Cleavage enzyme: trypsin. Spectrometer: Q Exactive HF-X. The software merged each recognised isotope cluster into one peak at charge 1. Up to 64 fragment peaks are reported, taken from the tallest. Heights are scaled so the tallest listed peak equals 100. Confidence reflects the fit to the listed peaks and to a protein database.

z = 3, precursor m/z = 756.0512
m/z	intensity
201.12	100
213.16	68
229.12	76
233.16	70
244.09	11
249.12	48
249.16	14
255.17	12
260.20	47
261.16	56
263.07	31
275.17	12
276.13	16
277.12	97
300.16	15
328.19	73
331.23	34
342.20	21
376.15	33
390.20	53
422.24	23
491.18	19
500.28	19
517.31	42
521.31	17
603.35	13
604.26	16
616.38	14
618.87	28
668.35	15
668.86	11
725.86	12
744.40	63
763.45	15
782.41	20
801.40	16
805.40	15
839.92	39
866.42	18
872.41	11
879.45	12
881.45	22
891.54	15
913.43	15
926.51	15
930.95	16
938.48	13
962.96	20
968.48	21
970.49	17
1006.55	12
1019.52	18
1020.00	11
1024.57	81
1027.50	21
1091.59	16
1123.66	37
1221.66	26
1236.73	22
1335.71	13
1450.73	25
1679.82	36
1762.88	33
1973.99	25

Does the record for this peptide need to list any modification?
Modified: yes (oxidation on M5).

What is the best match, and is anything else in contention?
VLDLM[Oxidation]DLDNSQDKFVWAIK 99%

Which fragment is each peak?
328.19 b3+, 213.16 b2+, 260.20 y2+, 517.31 y4+, 839.92 y14++, 331.23 y3+, 376.15 internal DLM[Oxidation], 1221.66 y10+, 1450.73 y12+, 342.20 internal LDL, 1027.50 y17++, 782.41 y13++, 491.18 internal DLM[Oxidation]D, 500.28 y4-NH3+, 866.42 b15-H2O++, 763.45 y6+, 891.54 y7+, 913.43 y15++, 668.35 y11++, 616.38 y5+, 1335.71 y11+, 725.86 y12++

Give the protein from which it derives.
Adenylosuccinate synthetase (purA, B1XIL5, Picosynechococcus sp.), residues 147 to 165.

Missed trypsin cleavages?
The number of missed sites is 1: after K13.